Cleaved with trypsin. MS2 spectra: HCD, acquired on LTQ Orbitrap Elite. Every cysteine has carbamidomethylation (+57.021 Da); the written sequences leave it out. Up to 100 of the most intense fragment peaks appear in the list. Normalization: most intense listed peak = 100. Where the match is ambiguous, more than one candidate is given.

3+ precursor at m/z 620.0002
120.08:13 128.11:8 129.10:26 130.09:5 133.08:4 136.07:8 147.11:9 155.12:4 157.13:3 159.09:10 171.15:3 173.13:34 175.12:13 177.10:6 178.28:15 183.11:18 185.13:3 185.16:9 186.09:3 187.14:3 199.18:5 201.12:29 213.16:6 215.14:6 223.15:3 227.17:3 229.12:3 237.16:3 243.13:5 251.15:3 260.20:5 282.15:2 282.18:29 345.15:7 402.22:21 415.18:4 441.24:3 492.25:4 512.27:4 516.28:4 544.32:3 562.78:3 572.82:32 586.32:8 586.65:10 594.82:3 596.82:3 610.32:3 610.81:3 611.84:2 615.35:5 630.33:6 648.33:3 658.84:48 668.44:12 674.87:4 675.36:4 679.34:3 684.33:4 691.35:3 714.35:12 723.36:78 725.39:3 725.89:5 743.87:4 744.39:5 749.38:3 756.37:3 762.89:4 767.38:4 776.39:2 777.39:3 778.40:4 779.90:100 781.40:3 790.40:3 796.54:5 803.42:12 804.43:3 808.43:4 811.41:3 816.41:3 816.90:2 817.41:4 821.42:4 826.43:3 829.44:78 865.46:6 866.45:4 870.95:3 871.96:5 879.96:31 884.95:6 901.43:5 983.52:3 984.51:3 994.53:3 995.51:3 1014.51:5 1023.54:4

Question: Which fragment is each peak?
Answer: 175.12 y1, 803.42 y6, 402.22 y6++, 516.28 y8++, 572.82 y9++, 630.33 y10++, 658.84 y11++, 723.36 y12++, 779.90 y13++, 829.44 y14++, 879.96 y15++, 201.12 b2, 586.32 y4-H2O, 901.43 y7-NH3, 1014.51 y8-NH3, 870.95 y15-H2O++, 183.11 b2-H2O, 282.18 b3-H2O, 173.13 a2, 185.16 VL-CO internal, 199.18 IL-CO internal, 213.16 VL internal, 215.14 LE-CO internal, 227.17 IL internal, 229.12 DI internal, 243.13 LE internal, 415.18 LEGD internal

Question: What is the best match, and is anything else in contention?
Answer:
1) VTVLEGDILDAQCLRR (prob. 99%)

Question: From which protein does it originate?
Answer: 3 beta-hydroxysteroid dehydrogenase/Delta 5-->4-isomerase type 1 (Hsd3b1, P24815), residues 56 to 71.

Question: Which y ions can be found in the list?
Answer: y1, y6, y8, y9, y10, y11, y12, y13, y14 and y15.

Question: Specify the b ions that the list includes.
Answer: b2.